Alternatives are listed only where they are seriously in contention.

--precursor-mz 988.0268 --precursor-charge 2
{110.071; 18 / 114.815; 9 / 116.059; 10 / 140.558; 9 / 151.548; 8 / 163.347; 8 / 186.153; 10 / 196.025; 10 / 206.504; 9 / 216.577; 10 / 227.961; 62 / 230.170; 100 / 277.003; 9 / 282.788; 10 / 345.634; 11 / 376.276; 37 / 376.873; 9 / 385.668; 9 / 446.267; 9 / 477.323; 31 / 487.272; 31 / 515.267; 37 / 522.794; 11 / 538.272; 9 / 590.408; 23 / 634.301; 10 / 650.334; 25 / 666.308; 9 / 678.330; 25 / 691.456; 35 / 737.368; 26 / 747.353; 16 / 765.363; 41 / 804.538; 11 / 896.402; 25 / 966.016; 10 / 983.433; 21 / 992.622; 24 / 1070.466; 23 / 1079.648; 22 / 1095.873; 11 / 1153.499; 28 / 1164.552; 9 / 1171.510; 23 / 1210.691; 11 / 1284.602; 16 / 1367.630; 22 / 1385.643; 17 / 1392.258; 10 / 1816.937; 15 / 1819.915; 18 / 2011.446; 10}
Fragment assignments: 376.28 -> y(1) +K[+229.1629]; 477.32 -> y(2) +T; 590.41 -> y(3) +L; 691.46 -> y(4) +T; 804.54 -> y(5) +L; 992.62 -> y(7) +ST; 1079.65 -> y(8) +S; 1210.69 -> y(9) +M; 515.27 -> b(3) +[+229.1629]-D[-18.0106]ST; 678.33 -> b(4) +Y; 765.36 -> b(5) +S; 896.40 -> b(6) +M; 983.43 -> b(7) +S; 1070.47 -> b(8) +S; 1171.51 -> b(9) +T; 1284.60 -> b(10) +L; 1385.64 -> b(11) +T; 747.35 -> b(5)-H2O; 1153.50 -> b(9)-H2O; 1367.63 -> b(11)-H2O; 487.27 -> a(3); 650.33 -> a(4); 737.37 -> a(5); 230.17 -> cleaved tag
Peptide: [+229.1629]-D[-18.0106]STYSMSSTLTLTK[+229.1629]
Match confidence: toss-up, 40%
Could also be: [+229.1629]-DST[-18.0106]YSMSSTLTLTK[+229.1629] [long shot, 25%]; [+229.1629]-DS[-18.0106]TYSMSSTLTLTK[+229.1629] [long shot, 15%]; [+229.1629]-DSTYS[-18.0106]MSSTLTLTK[+229.1629] [long shot, 5%]
Precursor neutral mass: 1974.039 Da

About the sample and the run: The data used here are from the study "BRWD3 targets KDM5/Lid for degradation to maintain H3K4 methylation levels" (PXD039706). The material is from Drosophila melanogaster. The sample: material: embryos; time: 18-24 h after egg laying; extract: anti-HA immunoprecipitation; mixed conditions: BRWD3-HA IP and Oregon-R control IP, 3 replicates each. Enzymatic digestion was performed using trypsin. Mass spectrometer Orbitrap Fusion, fragmentation HCD.